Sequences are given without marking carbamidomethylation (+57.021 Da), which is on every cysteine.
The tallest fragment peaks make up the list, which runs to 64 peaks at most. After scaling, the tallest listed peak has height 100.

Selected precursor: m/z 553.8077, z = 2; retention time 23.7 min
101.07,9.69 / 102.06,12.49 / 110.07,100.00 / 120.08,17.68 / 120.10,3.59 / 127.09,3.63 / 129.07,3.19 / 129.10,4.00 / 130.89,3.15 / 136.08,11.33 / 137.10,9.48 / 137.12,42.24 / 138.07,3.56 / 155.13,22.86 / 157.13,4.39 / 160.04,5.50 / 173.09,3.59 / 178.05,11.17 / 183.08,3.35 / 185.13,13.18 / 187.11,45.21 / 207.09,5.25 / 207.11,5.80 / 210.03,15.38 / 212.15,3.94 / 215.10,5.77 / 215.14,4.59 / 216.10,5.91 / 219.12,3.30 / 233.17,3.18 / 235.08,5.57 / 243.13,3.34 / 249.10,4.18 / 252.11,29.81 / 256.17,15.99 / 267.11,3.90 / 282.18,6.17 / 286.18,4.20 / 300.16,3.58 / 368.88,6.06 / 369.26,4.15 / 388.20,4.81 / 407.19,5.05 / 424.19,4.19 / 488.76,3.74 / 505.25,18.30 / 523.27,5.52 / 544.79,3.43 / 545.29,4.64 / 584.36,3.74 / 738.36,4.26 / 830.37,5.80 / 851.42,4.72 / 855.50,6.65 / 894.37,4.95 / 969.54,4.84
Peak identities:
Q immonium 101.07
H immonium 110.07
y1-H2O 137.12
y1 155.13
internal TA 173.09
internal VS 187.11
internal LT 215.14
internal NT 216.10
b2-NH3 235.08
b2 252.11
y2 256.17
y3 369.26
b4 424.19
b5-H2O 505.25
b5 523.27
p-NH3++ 545.29
y5 584.36
b7 738.36
y8 855.50
Top hit: HNTAVSQLTK[Label:13C(6)15N(2)] (confident)
Molecular formula: C40[13C]6H79N13[15N]2O16
Calculated monoisotopic mass: 1105.5971 Da
Bond coverage: 6 of 9
From protein: Structural maintenance of chromosomes protein 4 (SMC4, Q9NTJ3)
Observed mass: 1105.601 Da
Order not fixed by the main ion series: H1-N2, T3-A4, S6-Q7

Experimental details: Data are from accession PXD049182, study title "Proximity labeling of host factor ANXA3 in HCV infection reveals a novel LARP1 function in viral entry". Sample details: organism: Homo sapiens; hepatitis C virus; strain: Huh7.5; material: cell lysate streptavidin pull-down; extract: biotinylated proteins, streptavidin enrichment, in-gel trypsin digest. The protease here was trypsin. Recorded with HCD fragmentation (instrument: Q Exactive).